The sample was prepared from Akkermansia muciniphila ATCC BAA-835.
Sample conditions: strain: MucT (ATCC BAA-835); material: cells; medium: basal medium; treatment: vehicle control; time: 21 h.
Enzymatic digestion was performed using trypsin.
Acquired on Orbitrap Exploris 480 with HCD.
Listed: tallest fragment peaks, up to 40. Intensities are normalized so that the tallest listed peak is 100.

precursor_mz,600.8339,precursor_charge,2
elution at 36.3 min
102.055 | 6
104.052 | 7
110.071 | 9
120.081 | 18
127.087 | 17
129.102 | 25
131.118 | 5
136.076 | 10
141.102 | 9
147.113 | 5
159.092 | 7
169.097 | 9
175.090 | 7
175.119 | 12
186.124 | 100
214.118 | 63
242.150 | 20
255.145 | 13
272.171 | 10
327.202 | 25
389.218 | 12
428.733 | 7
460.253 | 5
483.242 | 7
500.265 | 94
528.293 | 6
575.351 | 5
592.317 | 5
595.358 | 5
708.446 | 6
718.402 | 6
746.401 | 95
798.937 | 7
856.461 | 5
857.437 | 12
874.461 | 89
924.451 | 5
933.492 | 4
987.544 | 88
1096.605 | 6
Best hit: NVLQFVPMPR (confidence 99%)
Modifications: none; Chemical formula: C55H89N15O13S; Mass error: +4.0 ppm; Share of listed intensity explained: 79%; Bond coverage: 6 of 9; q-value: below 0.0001; Source protein: L-glutamate gamma-semialdehyde dehydrogenase (Amuc_2066, B2UPA5); Measured neutral mass: 1199.653 Da
Annotation: y1 (175.119), y2 (272.171), y4 (500.265), y6 (746.401), y7 (874.461), y8 (987.544), b2 (214.118), b3 (327.202), y2-NH3 (255.145), y4-NH3 (483.242), y7-NH3 (857.437), a2 (186.124), precursor-NH3^2 (592.317), int LQ (242.150), int LQF (389.218), M immonium (104.052), F immonium (120.081)